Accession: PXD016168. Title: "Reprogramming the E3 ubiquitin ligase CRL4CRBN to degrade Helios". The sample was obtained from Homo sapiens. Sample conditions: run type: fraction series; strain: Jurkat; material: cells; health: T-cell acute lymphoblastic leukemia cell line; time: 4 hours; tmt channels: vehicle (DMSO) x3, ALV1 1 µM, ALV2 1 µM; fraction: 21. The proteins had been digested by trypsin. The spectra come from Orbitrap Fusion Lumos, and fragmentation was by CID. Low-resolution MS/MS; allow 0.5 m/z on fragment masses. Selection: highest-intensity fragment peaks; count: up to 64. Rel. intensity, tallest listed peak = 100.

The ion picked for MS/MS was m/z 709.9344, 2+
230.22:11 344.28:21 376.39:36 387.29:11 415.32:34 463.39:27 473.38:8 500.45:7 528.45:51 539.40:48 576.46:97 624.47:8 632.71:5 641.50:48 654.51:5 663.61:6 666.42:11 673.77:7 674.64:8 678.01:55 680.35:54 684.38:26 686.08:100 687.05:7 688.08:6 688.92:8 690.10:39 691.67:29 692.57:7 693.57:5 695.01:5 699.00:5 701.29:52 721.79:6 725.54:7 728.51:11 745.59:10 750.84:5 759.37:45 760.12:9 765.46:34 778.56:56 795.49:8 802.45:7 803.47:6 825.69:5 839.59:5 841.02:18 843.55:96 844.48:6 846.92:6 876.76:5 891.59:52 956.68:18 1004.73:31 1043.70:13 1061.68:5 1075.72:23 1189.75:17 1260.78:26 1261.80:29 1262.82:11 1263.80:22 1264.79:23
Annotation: b1 344.28 | y1 376.39 | a2 387.29 | b2 415.32 | y2 463.39 | a3 500.45 | b3 528.45 | y3 576.46 | b4-17 624.47 | b4 641.50 | y4 691.67 | y4 13C 692.57 | precursor-18^2+ 701.29 | b5 728.51 | y5 778.56 | b6-18 825.69 | b6 843.55 | b6 13C 844.48 | y6 891.59 | b7 956.68 | y7 1004.73 | b8 1043.70 | y8 1075.72
Call: [TMT6plex]-NALLSDISK[TMT6plex] - 0.99
Modifications: a TMT 6/10/11-plex tag on the N-terminus and a TMT 6/10/11-plex tag on K9
Molecular formula: C57[13C]8H113N13[15N]2O19
Calculated mass: 1417.8546 Da
Error: -0.3 ppm
Share of listed intensity explained: 51%
Cleavages seen: 8 of 8
Species: Homo sapiens
Observed mass: 1417.854 Da
Residues the ladder does not order: none